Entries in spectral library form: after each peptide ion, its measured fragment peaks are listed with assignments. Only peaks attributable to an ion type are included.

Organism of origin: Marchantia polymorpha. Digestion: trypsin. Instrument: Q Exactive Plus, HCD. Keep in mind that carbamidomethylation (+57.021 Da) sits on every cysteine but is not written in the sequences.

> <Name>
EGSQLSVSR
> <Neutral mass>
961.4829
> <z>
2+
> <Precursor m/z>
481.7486
# mass/charge	intensity	ion
833.447	57	y8
776.424	89	y7
689.392	93	y6
672.368	136	y6-NH3
561.335	626	y5
448.251	999	y4
384.151	252	b4-H2O
361.218	205	y3
336.195	58	y6-H2O++
273.119	188	internal GSQ
262.150	280	y2
256.092	96	b3-H2O
255.108	154	internal GSQ-H2O
245.124	69	y2-NH3
216.098	173	internal SQ
198.087	123	internal SQ-H2O
187.071	74	b2
175.119	180	y1
169.061	227	b2-H2O
102.055	85	a1
101.071	75	imm(Q)
$$$$
ID confidence: confident, 99%

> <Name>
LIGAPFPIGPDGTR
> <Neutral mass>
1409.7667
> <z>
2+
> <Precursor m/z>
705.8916
# mass/charge	intensity	ion
1184.603	325	y12
1056.544	999	y10
959.492	75	y9
812.424	608	y8
795.395	22	y8-NH3
715.370	36	y7
602.288	166	y6
564.294	26	y11++
545.268	41	y5
528.776	127	y10++
480.250	72	y9++
406.716	328	y8++
355.233	112	b4
333.187	184	y3
327.238	156	a4
284.196	523	b3
268.165	21	internal PIG
245.128	149	internal PF
242.150	103	internal IGA
227.175	226	b2
226.118	27	internal GAP
217.133	174	internal PF-CO
211.143	29	internal PI
199.180	449	a2
183.149	45	internal PI-CO
175.119	36	y1
171.112	23	internal IG
120.081	50	imm(F)
$$$$
ID confidence: confident, 99%

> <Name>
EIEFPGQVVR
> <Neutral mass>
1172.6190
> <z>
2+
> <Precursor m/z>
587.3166
# mass/charge	intensity	ion
931.496	318	y8
913.488	25	y8-H2O
802.455	248	y7
655.387	999	y6
638.360	29	y6-NH3
558.333	97	y5
501.312	19	y4
401.731	52	y7++
382.207	17	internal PGQV
373.254	38	y3
372.176	102	b3
354.165	151	b3-H2O
328.197	299	y6++
283.140	31	internal PGQ
277.117	55	internal EF
274.187	26	y2
249.122	54	internal EF-CO
243.133	142	b2
228.133	14	internal QV
225.123	216	b2-H2O
215.139	416	a2
200.139	16	internal QV-CO
175.119	68	y1
120.081	263	imm(F)
102.055	134	a1
101.071	15	imm(Q)
$$$$
ID confidence: confident, 99%